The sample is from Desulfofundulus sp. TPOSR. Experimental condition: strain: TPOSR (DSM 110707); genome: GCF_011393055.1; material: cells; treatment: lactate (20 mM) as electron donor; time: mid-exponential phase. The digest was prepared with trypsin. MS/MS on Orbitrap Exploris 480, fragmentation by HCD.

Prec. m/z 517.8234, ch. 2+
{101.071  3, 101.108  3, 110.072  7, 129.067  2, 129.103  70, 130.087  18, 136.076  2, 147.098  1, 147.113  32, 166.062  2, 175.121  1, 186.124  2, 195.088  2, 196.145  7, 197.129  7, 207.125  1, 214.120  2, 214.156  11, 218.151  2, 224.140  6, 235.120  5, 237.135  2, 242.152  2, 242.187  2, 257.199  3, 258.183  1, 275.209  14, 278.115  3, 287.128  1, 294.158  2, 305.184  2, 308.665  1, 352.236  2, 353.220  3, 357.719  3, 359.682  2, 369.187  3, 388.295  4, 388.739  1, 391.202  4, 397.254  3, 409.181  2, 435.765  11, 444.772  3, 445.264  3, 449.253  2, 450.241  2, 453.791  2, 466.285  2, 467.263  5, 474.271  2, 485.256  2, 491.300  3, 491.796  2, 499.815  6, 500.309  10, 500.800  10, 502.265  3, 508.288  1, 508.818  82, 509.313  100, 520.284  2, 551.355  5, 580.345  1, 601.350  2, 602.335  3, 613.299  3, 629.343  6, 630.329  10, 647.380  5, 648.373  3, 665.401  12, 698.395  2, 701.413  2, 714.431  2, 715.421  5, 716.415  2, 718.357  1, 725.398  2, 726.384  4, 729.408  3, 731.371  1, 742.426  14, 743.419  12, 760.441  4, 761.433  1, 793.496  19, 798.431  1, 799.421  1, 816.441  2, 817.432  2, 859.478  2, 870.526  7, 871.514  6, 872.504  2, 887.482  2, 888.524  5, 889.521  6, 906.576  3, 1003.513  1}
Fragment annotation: 509.313 -> prec-NH3++ | 508.818 -> prec-H2O++ | 129.103 -> y1-H2O | 147.113 -> y1 | 793.496 -> y6 | 130.087 -> y1-NH3 | 742.426 -> b6-H2O | 275.209 -> y2 | 665.401 -> y5 | 743.419 -> b6-NH3 | 435.765 -> b7-H2O++ | 214.156 -> a2 | 630.329 -> b5-NH3 | 870.526 -> b7-H2O | 871.514 -> b7-NH3 | 224.140 -> b2-H2O | 629.343 -> b5-H2O | 888.524 -> b7 | 467.263 -> b4-NH3 | 551.355 -> y4 | 391.202 -> int NYL | 760.441 -> b6 | 388.295 -> y3 | 906.576 -> y7 | 444.772 -> b7++ | 648.373 -> y5-NH3 | 257.199 -> y2-H2O | 397.254 -> y6++ | 101.071 -> a1 | 278.115 -> int NY | 353.220 -> b3-NH3 | 101.108 -> immonium K | 242.152 -> b2 | 242.187 -> int LK | 352.236 -> b3-H2O | 466.285 -> b4-H2O | 453.791 -> y7++ | 136.076 -> immonium Y | 388.739 -> y6-NH3++ | 258.183 -> y2-NH3
Ranked matches:
1. QLKNYLKK (prob. 0.99)
Formula: C48H83N13O12
Monoisotopic mass: 1033.6284 Da
Error: +3.7 ppm
Source protein: 2-oxoglutarate ferredoxin oxidoreductase subunit beta (SAMN02745219_02101, A0A1M6HU90)
Residues: 186-193
Precursor neutral mass: 1033.632 Da
Order not shown by the fragments: none